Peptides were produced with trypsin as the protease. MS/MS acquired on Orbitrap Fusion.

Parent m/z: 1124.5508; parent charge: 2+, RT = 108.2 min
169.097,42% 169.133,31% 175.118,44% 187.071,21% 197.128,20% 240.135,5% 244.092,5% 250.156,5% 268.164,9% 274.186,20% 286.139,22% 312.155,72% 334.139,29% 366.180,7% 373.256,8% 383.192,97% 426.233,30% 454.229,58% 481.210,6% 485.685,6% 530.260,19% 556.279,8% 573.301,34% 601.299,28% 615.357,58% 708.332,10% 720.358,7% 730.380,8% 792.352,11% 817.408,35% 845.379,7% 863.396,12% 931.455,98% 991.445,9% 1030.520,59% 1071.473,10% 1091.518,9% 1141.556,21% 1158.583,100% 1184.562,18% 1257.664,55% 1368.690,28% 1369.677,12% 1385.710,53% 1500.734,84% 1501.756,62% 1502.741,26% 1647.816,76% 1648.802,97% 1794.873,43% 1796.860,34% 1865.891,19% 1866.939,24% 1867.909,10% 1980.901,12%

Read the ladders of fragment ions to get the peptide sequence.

In neutral form, the 2+ precursor at m/z 1124.5508 has a mass of 2247.087 Da.

y-ion series, C-terminus onward, starting at 19.018 (water plus a proton):
y1 175.118: +156.100 = R
y2 274.186: +99.068 = V
y3 373.256: +99.070 = V
y5 615.357: +242.101 = tentatively N + Q, order unknown
y6 730.380: +115.023 = D
y7 817.408: +87.028 = S
y8 931.455: +114.047 = N
y9 1030.520: +99.065 = V
y10 1158.583: +128.063 = Q
y11 1257.664: +99.081 = V
y12 1385.710: +128.046 = Q
y13 1500.734: +115.024 = D
y14 1647.816: +147.082 = F
y15 1794.873: +147.057 = F
y16 1865.891: +71.018 = A
Remainder from the last y ion to MH+: 382.20 = a stretch that the mass alone does not identify

b series, N-terminal end first, starting from the mass of a proton (1.007):
b2 169.097: +168.090 = tentatively A + P, order unknown
b3 268.164: +99.067 = V
b4 383.192: +115.028 = D
b5 454.229: +71.037 = A
b6 601.299: +147.070 = F
b8 863.396: +262.097 = tentatively D + F, or M + M, order unknown
b9 991.445: +128.049 = Q

Sequence with mass gaps: [gap 168.090]VDAFFDQVQVNSD[gap 242.101]VVR.

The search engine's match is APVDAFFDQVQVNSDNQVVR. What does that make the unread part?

168.090: AP, 168.090 by calculation
242.101: NQ, 242.102 by calculation
Whole peptide: calculated 2247.092 Da, measured 2247.087.

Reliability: 0.99
Labelled peaks:
169.097 → b2
169.133 → int(PV-CO)
175.118 → y1
187.071 → int(DA)
197.128 → int(PV)
244.092 → int(DQ)
250.156 → b3-H2O
268.164 → b3
274.186 → y2
286.139 → int(VDA)
312.155 → int(PVD)
334.139 → int(DAF)
366.180 → int(AFF)
373.256 → y3
383.192 → b4
426.233 → a5
454.229 → b5
481.210 → int(DAFF)
530.260 → int(PVDAF)
573.301 → a6
601.299 → b6
615.357 → y5
730.380 → y6
817.408 → y7
845.379 → b8-H2O
863.396 → b8
931.455 → y8
991.445 → b9
1030.520 → y9
1141.556 → y10-NH3
1158.583 → y10
1257.664 → y11
1368.690 → y12-NH3
1385.710 → y12
1500.734 → y13
1647.816 → y14
1794.873 → y15
1865.891 → y16